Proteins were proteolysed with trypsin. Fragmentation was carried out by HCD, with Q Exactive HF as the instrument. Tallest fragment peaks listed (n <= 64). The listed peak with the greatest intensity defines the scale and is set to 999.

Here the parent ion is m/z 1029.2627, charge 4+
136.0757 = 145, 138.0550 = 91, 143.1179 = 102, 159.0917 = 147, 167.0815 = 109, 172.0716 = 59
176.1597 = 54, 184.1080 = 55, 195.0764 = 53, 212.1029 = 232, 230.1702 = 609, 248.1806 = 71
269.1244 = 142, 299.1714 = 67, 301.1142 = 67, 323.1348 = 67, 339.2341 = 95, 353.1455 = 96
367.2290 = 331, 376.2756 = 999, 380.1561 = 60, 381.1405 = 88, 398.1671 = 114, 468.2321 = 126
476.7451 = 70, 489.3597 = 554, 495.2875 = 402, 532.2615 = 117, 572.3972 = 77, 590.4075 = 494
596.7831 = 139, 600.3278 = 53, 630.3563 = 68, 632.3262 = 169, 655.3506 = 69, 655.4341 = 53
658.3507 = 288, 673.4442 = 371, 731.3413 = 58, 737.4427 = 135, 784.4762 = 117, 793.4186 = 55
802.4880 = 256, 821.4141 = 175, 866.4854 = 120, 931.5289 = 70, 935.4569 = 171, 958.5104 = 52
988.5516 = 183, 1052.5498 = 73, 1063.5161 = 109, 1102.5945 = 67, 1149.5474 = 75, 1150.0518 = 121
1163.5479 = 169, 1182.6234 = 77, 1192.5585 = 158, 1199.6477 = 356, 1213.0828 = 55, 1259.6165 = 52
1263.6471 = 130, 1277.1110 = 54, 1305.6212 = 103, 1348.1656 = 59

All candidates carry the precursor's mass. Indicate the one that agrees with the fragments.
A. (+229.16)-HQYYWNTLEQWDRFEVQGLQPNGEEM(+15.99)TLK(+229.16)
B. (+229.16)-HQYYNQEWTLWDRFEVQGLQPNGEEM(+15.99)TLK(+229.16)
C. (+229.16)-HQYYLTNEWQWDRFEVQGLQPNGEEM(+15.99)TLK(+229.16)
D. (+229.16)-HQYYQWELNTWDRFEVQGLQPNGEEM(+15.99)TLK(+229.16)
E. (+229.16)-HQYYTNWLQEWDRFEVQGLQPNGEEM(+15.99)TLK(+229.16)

Pick B, (+229.16)-HQYYNQEWTLWDRFEVQGLQPNGEEM(+15.99)TLK(+229.16). In terms of matched b and y ions, the counts are 16 for A, 22 for B, 16 for C, 16 for D and 16 for E.

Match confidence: 99%
Peak assignments: 376.28 (y1+), 489.36 (y2+), 590.41 (y3+), 737.44 (y4+), 866.49 (y5+), 1052.55 (y7+), 1263.65 (y9+), 632.33 (y9++), 367.23 (b1+), 495.29 (b2+), 658.35 (b3+), 821.41 (b4+), 935.46 (b5+), 468.23 (b5++), 1063.52 (b6+), 532.26 (b6++), 1192.56 (b7+), 596.78 (b7++), 1163.55 (b15++), 1213.08 (b16++), 1277.11 (b17++), 1305.62 (b18++), 572.40 (y3-H2O+), 673.44 (y4-CH4SO+), 802.49 (y5-CH4SO+), 931.53 (y6-CH4SO+), 988.55 (y7-CH4SO+), 1102.59 (y8-CH4SO+), 1199.65 (y9-CH4SO+), 600.33 (y9-CH4SO++), 731.34 (b9-H2O++), 339.23 (a1+), 630.36 (a3+), 793.42 (a4+), 172.07 (internal NG), 184.11 (internal PN-CO), 212.10 (internal PN), 269.12 (internal PNG), 299.17 (internal QGL), 301.11 (internal NGE), 398.17 (internal PNGE), 136.08 (immonium Y), 159.09 (immonium W), 230.17 (intact tag)